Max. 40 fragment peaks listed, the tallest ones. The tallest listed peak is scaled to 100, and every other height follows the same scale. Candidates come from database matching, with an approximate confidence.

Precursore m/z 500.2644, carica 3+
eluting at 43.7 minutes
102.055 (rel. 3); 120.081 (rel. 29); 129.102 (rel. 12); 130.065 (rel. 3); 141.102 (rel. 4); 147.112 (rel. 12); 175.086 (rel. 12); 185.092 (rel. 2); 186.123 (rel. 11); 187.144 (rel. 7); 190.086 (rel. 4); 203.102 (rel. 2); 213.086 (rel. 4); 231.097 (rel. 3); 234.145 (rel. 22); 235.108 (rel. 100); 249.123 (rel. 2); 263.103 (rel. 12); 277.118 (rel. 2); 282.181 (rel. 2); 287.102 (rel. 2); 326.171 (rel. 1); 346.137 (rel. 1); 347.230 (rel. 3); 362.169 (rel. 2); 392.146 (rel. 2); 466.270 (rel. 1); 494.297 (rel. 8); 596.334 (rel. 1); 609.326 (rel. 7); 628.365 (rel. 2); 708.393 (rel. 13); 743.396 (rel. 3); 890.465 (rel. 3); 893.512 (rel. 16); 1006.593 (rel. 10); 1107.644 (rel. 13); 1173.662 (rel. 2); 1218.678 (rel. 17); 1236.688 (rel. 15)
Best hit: DFETLK[+57.0215]VDFLSK
Match confidence: 90%
Formula: C69H107N15O22
Error: -0.1 ppm
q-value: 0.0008
Measured neutral mass: 1497.771 Da
Fragment assignments: {"235.108": "a2", "120.081": "Imm-F", "234.145": "y2", "1218.678": "y10-18", "893.512": "y7", "1236.688": "y10", "708.393": "y6", "1107.644": "y9", "263.103": "b2", "129.102": "y1-18", "147.112": "y1", "1006.593": "y8", "494.297": "y4", "609.326": "y5", "213.086": "internal-ET-18", "102.055": "Imm-E", "347.230": "y3", "231.097": "internal-ET", "890.465": "b7", "249.123": "internal-FE-28", "392.146": "b3", "203.102": "internal-ET-28", "277.118": "internal-FE", "362.169": "internal-VDF"}

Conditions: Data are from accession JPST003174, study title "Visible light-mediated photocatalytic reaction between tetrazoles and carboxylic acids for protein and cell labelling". The sample: material: glutathione S-transferase protein. Protease: trypsin. Dissociation method: HCD.